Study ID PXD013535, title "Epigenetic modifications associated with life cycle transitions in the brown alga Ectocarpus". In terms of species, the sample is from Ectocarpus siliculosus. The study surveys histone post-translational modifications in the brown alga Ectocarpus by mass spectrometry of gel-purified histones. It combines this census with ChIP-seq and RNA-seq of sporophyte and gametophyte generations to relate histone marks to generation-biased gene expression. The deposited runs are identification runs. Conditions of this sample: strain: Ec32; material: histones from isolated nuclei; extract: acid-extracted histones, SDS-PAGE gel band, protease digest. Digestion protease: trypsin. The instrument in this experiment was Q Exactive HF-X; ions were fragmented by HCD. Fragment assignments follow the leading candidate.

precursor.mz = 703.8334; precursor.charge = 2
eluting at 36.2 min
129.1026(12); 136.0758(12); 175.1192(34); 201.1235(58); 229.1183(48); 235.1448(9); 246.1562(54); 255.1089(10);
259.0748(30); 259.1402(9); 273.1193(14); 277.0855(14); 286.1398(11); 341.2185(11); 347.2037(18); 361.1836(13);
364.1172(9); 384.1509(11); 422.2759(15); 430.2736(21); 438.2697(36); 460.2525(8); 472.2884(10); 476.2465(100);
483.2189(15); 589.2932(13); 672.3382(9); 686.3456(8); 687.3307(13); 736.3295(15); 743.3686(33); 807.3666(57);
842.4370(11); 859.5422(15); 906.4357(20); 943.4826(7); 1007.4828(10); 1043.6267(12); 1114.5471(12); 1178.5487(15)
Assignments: 201.1235: a2 | 807.3666: y7 | 246.1562: y2 | 229.1183: b2 | 175.1192: y1 | 743.3686: y7-CH4SO | 259.0748: internal M(+15.99)E-H2O | 906.4357: y8 | 483.2189: b5-H2O | 736.3295: y6 | 1178.5487: y11 | 277.0855: internal M(+15.99)E | 273.1193: internal GNT | 361.1836: y3 | 589.2932: y5 | 1114.5471: y11-CH4SO | 842.4370: y8-CH4SO | 286.1398: b3 | 1007.4828: y9 | 255.1089: internal GNT-H2O | 460.2525: y4 | 943.4826: y9-CH4SO
Sequence: VEGNTVAM(+15.99)EVDAR
Estimated probability: 99%
PTMs: oxidation on M8; Mass error: +1.1 ppm; Cleavages seen: 11 of 12